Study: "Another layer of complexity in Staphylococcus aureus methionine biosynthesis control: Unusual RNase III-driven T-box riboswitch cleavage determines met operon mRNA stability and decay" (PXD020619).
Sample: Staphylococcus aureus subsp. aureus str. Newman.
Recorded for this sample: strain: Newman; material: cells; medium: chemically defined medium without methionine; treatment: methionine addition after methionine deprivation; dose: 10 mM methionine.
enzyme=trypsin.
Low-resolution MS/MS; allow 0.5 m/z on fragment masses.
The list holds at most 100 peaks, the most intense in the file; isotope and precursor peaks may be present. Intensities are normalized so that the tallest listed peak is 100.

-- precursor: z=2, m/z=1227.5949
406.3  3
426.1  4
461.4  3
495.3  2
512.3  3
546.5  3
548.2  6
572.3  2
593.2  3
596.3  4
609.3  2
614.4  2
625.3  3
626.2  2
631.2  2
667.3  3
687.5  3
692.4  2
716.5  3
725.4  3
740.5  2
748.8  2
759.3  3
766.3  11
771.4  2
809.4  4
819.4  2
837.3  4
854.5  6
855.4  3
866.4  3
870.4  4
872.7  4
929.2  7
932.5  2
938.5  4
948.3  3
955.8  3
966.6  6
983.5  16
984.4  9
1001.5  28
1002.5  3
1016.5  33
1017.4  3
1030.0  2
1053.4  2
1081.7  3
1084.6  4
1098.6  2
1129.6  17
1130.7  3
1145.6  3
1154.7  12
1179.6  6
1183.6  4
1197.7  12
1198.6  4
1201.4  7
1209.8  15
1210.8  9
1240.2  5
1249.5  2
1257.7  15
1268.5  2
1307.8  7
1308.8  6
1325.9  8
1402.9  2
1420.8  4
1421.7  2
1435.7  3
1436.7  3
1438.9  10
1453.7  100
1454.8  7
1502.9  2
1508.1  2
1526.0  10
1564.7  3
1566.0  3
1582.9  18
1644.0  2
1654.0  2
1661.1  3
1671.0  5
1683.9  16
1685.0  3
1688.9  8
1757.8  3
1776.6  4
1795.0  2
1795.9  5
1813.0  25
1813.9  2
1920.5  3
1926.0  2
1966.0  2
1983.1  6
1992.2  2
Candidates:
* KNTQGIETEPVQLSYSMSAQDK	99%
Mods: none
Formula: C103H168N28O39S
Theoretical neutral mass: 2453.1744 Da
Mass error: +0.3 ppm
Bonds covered: 14 of 21
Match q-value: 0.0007
Protein: Glucose-6-phosphate 1-dehydrogenase (zwf, A0A0H3KGM7)
Species: Staphylococcus aureus
Order not shown by the fragments: K1-Q4, S16-M17, A19-K22
Ion assignments: 461.4: y4, 512.3: b5-NH3, 548.2: y5, 614.4: a6, 625.3: b6-NH3, 766.3: y7, 771.4: b7, 854.5: b8-H2O, 855.4: b8-H2O M+1, 872.7: b8, 983.5: b9-H2O, 984.4: b9-H2O M+1, 1001.5: b9, 1002.5: b9 M+1, 1016.5: y9, 1017.4: y9 M+1, 1081.7: b10-NH3, 1098.6: b10, 1129.6: y10, 1130.7: y10 M+1, 1154.7: b21^2 or y21-H2O^2, 1179.6: b11-H2O, 1197.7: b11, 1198.6: b11 M+1, 1257.7: y11, 1307.8: b12-H2O, 1325.9: b12, 1420.8: b13-H2O, 1435.7: y13-H2O, 1436.7: y13-NH3, 1438.9: b13, 1453.7: y13, 1454.8: y13 M+1, 1526.0: b14, 1582.9: y14, 1671.0: b15-H2O, 1683.9: y15, 1685.0: y15 M+1, 1688.9: b15, 1795.0: y16-H2O, 1795.9: y16-NH3, 1813.0: y16, 1813.9: y16 M+1, 1926.0: y17, 1983.1: y18